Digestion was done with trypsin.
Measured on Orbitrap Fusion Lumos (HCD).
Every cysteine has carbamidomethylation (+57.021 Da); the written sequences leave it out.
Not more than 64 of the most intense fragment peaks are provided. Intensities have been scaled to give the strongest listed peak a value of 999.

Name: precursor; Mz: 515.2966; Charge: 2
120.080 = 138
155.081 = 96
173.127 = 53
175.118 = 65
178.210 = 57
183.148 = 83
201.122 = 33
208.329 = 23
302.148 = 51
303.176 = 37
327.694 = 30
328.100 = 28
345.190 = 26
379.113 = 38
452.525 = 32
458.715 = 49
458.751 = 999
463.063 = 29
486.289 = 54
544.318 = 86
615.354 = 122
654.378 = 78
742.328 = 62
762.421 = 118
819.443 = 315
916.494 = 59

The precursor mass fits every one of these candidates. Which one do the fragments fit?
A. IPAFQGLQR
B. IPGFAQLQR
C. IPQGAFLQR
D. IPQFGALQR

B
Tally of matched b and y ions: 5 for A, 8 for B, 5 for C and 6 for D.

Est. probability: 99%
What each peak is:
mz,ion
175.12,y1
303.18,y2
544.32,y4
615.35,y5
762.42,y6
819.44,y7
916.49,y8
458.75,y8++
183.15,a2
155.08,internal-PG
302.15,internal-PGF
120.08,imm(F)